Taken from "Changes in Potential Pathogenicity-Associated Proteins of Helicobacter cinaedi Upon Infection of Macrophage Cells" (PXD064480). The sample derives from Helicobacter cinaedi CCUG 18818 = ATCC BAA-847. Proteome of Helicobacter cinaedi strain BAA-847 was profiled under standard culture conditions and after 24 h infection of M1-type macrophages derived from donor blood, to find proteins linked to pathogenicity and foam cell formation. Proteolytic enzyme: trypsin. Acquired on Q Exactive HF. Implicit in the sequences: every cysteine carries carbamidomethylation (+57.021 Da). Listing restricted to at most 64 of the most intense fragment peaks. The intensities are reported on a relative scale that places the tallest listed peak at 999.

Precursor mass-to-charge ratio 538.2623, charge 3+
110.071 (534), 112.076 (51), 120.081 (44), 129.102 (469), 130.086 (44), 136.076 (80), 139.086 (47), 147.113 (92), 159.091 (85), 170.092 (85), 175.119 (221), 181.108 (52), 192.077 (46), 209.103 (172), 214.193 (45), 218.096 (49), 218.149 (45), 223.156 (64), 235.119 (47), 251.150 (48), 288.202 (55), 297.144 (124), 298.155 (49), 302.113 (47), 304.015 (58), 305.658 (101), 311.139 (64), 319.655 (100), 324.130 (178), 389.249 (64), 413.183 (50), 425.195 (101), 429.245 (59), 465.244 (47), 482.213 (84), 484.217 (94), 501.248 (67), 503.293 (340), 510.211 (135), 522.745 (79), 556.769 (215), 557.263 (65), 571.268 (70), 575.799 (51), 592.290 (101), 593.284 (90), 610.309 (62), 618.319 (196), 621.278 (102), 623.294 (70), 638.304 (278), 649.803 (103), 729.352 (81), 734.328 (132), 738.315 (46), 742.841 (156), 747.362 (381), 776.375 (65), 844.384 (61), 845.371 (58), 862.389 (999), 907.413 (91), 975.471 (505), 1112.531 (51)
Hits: {"KWDAHIDEDNTIR": "99%"}
Mods: none; Chemical formula: C69H105N21O24; Calculated mass: 1611.7641 Da; Intensity explained: 72%; Bond coverage: 12 of 12; Protein: OmpA-like domain-containing protein (HCBAA847_1199, A0AAI8MMS6); Protein's organism: Helicobacter cinaedi; Neutral mass: 1611.765 Da; Order not fixed by the main ion series: none
Peak identities: y1 (175.119); y2 (288.202); y3 (389.249); y4 (503.293); y5 (618.319); y6 (747.362); y7 (862.389); y8 (975.471); y9 (1112.531); y9^2+ (556.769); y10^2+ (592.290); y11^2+ (649.803); y12^2+ (742.841); b4 (501.248); b5 (638.304); b5^2+ (319.655); y6-18 (729.352); y7-18 (844.384); y12-17^2+ (734.328); b2-17 (298.155); b3-17 (413.183); b4-17 (484.217); b5-17 (621.278); b5-17^2+ (311.139); b7-17^2+ (425.195); a5 (610.309); internal AH-28 (181.108); internal AH (209.103); internal HI-28 (223.156); internal HI (251.150); internal WD (302.113); internal DAH (324.130); internal WDAH (510.211); H immonium (110.071); W immonium (159.091)